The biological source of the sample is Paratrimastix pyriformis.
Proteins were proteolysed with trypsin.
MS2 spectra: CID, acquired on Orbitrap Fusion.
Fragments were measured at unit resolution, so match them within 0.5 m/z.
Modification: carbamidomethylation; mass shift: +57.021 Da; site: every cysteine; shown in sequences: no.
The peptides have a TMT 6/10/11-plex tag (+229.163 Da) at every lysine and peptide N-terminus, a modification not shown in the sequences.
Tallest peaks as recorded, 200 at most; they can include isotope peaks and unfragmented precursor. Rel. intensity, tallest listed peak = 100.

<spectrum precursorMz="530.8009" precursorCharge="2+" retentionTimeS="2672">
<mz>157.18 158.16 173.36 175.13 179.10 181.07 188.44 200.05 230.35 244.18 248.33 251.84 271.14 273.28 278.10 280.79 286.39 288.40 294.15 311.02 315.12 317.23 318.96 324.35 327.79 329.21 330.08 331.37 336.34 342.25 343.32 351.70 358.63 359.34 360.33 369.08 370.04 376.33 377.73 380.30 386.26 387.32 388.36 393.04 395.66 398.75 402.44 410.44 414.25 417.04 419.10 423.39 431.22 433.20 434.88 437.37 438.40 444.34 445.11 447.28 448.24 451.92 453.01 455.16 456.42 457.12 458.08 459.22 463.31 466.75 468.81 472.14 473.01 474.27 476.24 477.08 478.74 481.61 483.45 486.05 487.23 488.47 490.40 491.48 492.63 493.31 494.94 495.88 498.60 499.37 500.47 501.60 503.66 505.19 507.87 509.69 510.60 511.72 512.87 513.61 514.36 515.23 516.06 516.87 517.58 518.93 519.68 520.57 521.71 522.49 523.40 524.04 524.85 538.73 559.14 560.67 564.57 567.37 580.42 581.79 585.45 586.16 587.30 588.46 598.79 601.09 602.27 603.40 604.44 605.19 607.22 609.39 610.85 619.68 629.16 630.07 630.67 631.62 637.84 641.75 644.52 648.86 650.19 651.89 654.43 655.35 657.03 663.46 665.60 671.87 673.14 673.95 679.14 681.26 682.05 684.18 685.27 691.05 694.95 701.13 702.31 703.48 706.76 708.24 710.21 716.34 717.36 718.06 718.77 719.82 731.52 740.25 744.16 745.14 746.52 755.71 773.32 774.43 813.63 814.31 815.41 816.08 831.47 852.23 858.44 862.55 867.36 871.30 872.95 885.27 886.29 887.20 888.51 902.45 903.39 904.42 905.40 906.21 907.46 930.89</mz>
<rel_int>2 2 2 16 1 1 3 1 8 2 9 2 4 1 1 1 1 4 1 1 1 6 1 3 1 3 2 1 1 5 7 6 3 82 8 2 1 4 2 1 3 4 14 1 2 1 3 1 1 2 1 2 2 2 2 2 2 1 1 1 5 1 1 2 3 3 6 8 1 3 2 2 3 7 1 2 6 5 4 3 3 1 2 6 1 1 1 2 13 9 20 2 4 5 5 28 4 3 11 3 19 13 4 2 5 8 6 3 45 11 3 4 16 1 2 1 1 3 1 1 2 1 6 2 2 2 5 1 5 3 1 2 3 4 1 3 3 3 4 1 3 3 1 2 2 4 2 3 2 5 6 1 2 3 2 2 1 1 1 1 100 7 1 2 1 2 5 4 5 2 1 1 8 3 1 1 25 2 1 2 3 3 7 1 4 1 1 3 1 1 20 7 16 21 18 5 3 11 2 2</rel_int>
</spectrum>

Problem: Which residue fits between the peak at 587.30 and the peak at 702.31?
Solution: Subtraction gives 115.01, which matches the residue mass of aspartate (D) (115.03).

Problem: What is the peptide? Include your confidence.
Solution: {"SAAQDALR": "secure"}

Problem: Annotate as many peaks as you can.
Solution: 175.13 -> y1, 317.23 -> b1, 359.34 -> y3, 388.36 -> b2, 431.22 -> a3, 459.22 -> b3, 474.27 -> y4, 521.71 -> p-H2O++, 587.30 -> b4, 588.46 -> b4 isotope, 602.27 -> y5, 603.40 -> y5 isotope, 655.35 -> y6-H2O, 702.31 -> b5, 703.48 -> b5 isotope, 773.32 -> b6, 774.43 -> b6 isotope, 886.29 -> b7, 887.20 -> b7 isotope